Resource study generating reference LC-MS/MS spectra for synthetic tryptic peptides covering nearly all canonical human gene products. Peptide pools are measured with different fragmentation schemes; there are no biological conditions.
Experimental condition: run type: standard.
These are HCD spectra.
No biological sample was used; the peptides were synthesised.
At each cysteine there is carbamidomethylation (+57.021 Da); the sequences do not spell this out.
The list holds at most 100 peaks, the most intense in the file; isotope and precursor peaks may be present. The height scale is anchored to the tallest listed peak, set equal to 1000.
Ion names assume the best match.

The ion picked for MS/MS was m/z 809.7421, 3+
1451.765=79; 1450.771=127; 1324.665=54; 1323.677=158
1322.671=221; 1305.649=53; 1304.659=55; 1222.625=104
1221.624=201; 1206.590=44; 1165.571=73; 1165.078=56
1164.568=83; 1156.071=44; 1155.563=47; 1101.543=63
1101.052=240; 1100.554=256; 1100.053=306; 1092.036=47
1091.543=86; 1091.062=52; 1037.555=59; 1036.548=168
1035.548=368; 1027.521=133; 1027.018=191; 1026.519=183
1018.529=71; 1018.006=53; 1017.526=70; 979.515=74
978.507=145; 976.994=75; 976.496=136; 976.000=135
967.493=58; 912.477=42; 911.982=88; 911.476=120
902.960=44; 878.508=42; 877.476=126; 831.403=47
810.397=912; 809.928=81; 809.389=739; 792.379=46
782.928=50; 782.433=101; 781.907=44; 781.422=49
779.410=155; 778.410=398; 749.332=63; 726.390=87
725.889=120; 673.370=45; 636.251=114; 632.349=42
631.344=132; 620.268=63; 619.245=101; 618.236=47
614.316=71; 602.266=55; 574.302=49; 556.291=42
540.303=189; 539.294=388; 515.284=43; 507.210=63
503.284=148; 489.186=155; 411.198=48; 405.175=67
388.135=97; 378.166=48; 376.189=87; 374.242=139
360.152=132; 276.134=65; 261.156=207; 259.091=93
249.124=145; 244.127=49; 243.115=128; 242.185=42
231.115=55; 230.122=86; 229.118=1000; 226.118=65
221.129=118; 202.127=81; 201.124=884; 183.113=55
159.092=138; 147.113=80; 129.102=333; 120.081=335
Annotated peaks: y1 at 147.11, y2 at 261.16, y3 at 374.24, y4 at 503.28, y5 at 631.34, y6 at 778.41, y7 at 877.48, y9 at 1035.55, y10 at 1221.62, y11 at 1322.67, y12 at 1450.77, y12++ at 725.89, y13++ at 782.43, y15++ at 911.48, y16++ at 976.00, y17++ at 1026.52, y18++ at 1100.05, y19++ at 1164.57, b2 at 229.12, b3 at 376.19, b10 at 1206.59, y1-H2O at 129.10, y2-NH3 at 244.13, y5-NH3 at 614.32, y9-H2O at 1017.53, y9-NH3 at 1018.53, y11-H2O at 1304.66, y15-NH3++ at 902.96, y16-NH3++ at 967.49, y17-NH3++ at 1018.01, y18-H2O++ at 1091.06, y18-NH3++ at 1091.54, y19-H2O++ at 1155.56, a2 at 201.12, int(FT-CO) at 221.13, int(FT-H2O) at 231.12, int(IK) at 242.19, int(FT) at 249.12, int(EE) at 259.09, int(FQ) at 276.13, int(EFT) at 378.17, int(EEE) at 388.14, int(FQE) at 405.18, int(TEEE) at 489.19, int(EFTE) at 507.21, imm(F) at 120.08, imm(W) at 159.09, a2 M+1 at 202.13, b2 M+1 at 230.12, y5 M+1 at 632.35, y12++ M+1 at 726.39, y6 M+1 at 779.41, y13++ M+1 at 782.93, y15++ M+1 at 911.98, y15++ M+2 at 912.48, y16++ M+1 at 976.50, y16++ M+2 at 976.99, y17++ M+1 at 1027.02, y17++ M+2 at 1027.52, y9 M+1 at 1036.55, y9 M+2 at 1037.56, y18-NH3++ M+1 at 1092.04, y18++ M+1 at 1100.55, y18++ M+2 at 1101.05, y19-H2O++ M+1 at 1156.07, y19++ M+1 at 1165.08, y19++ M+2 at 1165.57, y10 M+1 at 1222.63, y11 M+1 at 1323.68, y12 M+1 at 1451.77
Possible peptides:
1) VEFTEEEIKTWGTVFQELNK (confidence 99%)
PTMs: none
Backbone bonds with an ion: 17 of 19
Observed mass: 2426.204 Da
Residues whose order the peaks leave open: G12-T13